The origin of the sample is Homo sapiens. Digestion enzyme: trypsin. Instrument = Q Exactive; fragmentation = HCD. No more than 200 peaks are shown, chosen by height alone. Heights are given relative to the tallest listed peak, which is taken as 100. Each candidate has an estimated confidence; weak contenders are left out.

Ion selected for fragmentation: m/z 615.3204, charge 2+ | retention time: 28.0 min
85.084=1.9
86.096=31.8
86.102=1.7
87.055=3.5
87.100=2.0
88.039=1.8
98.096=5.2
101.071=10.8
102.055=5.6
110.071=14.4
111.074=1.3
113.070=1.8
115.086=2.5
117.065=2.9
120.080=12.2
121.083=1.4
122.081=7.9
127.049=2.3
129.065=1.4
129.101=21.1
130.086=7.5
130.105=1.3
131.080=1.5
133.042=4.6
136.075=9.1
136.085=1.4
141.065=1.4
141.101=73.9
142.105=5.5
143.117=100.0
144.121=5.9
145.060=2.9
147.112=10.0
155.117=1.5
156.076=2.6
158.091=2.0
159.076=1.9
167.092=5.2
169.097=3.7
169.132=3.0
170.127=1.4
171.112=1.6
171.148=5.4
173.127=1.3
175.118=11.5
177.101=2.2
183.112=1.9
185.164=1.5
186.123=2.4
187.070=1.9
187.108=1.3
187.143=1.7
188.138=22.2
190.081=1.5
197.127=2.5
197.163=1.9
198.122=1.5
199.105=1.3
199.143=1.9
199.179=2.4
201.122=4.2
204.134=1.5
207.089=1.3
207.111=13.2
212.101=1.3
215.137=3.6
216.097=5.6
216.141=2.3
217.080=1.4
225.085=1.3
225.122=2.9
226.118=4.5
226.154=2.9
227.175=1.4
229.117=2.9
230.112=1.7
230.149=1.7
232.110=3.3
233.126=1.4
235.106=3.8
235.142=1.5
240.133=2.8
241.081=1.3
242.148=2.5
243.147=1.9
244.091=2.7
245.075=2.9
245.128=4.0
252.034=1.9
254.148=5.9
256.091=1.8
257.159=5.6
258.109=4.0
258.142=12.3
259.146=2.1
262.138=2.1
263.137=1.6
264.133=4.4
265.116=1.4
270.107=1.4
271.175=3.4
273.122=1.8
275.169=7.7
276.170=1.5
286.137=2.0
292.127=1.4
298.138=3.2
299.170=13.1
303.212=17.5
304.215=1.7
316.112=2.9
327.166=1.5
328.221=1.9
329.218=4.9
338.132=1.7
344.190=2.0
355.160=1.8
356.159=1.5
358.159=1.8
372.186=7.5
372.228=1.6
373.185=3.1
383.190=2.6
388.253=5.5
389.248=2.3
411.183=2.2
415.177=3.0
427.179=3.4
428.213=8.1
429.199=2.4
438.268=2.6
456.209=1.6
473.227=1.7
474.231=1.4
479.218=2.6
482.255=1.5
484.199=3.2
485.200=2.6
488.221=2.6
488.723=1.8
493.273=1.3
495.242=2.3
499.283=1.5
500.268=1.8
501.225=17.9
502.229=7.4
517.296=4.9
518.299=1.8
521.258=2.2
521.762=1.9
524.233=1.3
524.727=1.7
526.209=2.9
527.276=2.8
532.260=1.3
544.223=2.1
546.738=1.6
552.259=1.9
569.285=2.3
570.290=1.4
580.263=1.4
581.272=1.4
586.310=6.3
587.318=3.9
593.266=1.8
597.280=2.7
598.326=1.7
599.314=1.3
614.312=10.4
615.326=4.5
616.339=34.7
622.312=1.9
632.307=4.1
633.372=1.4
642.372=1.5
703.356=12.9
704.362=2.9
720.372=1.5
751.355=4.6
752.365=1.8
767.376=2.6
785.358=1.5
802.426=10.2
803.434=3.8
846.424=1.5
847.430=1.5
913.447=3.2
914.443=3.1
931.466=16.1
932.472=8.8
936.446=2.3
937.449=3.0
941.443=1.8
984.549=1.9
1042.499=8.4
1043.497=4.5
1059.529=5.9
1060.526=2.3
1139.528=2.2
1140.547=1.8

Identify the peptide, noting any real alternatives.
1. (cam)-IQEVADELQK	good

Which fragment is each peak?
86.10: imm. L/I
87.10: imm. L/I 13C
88.04: imm. D
101.07: imm. Q
102.06: imm. E
129.10: y1-H2O
130.09: y1-NH3
130.11: y1-H2O 13C
143.12: a1
144.12: a1 13C
147.11: y1
171.11: b1
257.16: y2-H2O
258.14: y2-NH3
259.15: y2-NH3 13C
271.18: a2
275.17: y2
276.17: y2 13C
286.14: int(VAD)
299.17: b2
316.11: int(ADE)
358.16: int(DEL)
388.25: y3
411.18: b3-NH3
415.18: int(EVAD)
428.21: b3
429.20: int(ADEL)
499.28: y4-H2O
500.27: y4-NH3
517.30: y4
518.30: y4 13C
521.26: y9-H2O++
521.76: y9-H2O++ 13C
527.28: b4
703.36: y6
704.36: y6 13C
802.43: y7
803.43: y7 13C
931.47: y8
932.47: y8 13C
937.45: b8-H2O
1042.50: y9-NH3
1043.50: y9-NH3 13C
1059.53: y9
1060.53: y9 13C

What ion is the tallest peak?
The ion at m/z 143.117 is a1, corresponding to the first residue (I), charge 1+, minus CO.